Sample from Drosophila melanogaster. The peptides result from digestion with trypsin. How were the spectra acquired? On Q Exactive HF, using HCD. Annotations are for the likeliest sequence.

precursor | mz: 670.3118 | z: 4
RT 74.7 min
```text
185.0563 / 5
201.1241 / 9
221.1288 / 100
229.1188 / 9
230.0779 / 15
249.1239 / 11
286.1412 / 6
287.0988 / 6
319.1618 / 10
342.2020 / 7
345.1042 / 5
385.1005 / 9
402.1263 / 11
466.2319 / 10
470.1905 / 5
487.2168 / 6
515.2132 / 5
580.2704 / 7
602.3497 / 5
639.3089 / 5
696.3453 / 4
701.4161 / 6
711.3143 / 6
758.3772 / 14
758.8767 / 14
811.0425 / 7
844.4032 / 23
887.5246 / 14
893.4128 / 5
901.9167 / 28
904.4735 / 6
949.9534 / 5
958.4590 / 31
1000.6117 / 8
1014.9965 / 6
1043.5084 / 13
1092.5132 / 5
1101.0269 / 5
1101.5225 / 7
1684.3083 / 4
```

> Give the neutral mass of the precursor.
Using (m/z − 1.00728) × 4, the mass is 2677.218 Da.

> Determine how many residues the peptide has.
A total of 23 residues.

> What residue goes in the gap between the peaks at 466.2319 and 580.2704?
Observed 114.0385, residue mass 114.0429, matched to asparagine (N).

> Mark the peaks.
319.1618 y3
466.2319 y4
580.2704 y5
711.3143 y6
758.3772 y12(2+)
844.4032 y14(2+)
901.9167 y15(2+)
958.4590 y16(2+)
639.3089 y16(3+)
1014.9965 y17(2+)
1043.5084 y18(2+)
1101.0269 y19(2+)
249.1239 b2
949.9534 y16-NH3(2+)
1092.5132 y19-NH3(2+)
221.1288 a2
893.4128 precursor(3+)
201.1241 int ID-CO
229.1188 int ID
230.0779 int DN
286.1412 int DGL
287.0988 int NDG
342.2020 int LID
345.1042 int DND
402.1263 int DNDG
758.8767 y12(2+) 13C
1101.5225 y19(2+) 13C

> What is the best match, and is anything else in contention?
{"TFDNDGLIDGDKFREMLMNFGDK": 0.99}

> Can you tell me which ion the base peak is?
m/z 221.1288 is due to a2, that is, the first 2 residues (TF), charge 1+, minus CO.

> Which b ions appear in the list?
b2.

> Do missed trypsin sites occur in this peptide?
2 altogether: after K12 and R14.

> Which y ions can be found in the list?
y3, y4, y5, y6, y12, y14, y15, y16, y17, y18 and y19.